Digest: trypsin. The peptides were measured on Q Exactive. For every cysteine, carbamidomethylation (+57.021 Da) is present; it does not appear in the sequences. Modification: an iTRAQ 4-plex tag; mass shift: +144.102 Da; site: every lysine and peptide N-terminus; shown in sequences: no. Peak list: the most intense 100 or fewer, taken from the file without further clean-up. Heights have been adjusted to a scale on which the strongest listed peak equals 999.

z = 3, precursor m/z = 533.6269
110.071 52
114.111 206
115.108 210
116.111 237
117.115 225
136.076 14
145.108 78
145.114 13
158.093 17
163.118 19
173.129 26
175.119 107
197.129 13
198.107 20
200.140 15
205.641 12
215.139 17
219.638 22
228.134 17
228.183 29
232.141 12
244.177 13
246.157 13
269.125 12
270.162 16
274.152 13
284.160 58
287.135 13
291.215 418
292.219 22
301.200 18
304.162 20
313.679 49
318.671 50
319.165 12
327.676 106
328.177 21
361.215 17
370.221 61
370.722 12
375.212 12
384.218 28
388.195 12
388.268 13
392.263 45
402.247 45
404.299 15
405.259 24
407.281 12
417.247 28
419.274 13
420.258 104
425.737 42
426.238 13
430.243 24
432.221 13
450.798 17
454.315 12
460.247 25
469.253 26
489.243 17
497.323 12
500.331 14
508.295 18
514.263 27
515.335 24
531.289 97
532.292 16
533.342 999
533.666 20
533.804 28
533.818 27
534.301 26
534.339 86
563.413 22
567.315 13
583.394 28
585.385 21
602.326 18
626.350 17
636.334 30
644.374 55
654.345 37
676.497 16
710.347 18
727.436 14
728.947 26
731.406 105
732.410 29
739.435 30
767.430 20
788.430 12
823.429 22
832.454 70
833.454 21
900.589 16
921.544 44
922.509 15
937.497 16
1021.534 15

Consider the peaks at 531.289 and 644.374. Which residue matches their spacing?
The gap amounts to 113.085; the matching residue is leucine or isoleucine (L/I) at residue mass 113.084.

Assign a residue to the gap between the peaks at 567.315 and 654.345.
A difference of 87.030 is observed; it matches serine (S), residue mass 87.032.

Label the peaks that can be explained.
175.119 = y1 +R, 304.162 = y2 +E, 417.247 = y3 +L, 531.289 = y4 +N, 644.374 = y5 +L, 731.406 = y6 +S, 832.454 = y7 +T, 219.638 = b2^2 +RH, 567.315 = b3 +E, 284.160 = b3^2, 654.345 = b4 +S, 327.676 = b4^2, 767.430 = b5 +L, 384.218 = b5^2, 158.093 = y1-NH3, 287.135 = y2-NH3, 514.263 = y4-NH3, 420.258 = b2-H2O, 636.334 = b4-H2O, 318.671 = b4-H2O^2, 319.165 = b4-NH3^2, 375.212 = b5-H2O^2, 425.737 = b6-H2O^2, 937.497 = b7-H2O, 469.253 = b7-H2O^2, 626.350 = a4, 739.435 = a5, 197.129 = int LT-H2O, 200.140 = int LN-CO, 215.139 = int LT, 228.134 = int LN, 110.071 = imm. H, 145.108 = cleaved tag, 114.111 = reporter ion, 115.108 = reporter ion, 116.111 = reporter ion, 117.115 = reporter ion, 328.177 = b4^2 13C, 426.238 = b6-H2O^2 13C, 532.292 = y4 13C, 732.410 = y6 13C, 833.454 = y7 13C

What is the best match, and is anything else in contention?
RHESLTSLNLER
Match probability: 0.99

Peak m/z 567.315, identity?
Ion: b3. m/z: 567.315. Corresponds to the first 3 residues (RHE), charge 1+.

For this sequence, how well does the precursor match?
That is an error of -4.3 ppm, since the calculated m/z is 533.6292.

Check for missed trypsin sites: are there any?
Number missed: 1, directly after R1.

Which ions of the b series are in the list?
b2, b3, b4 and b5.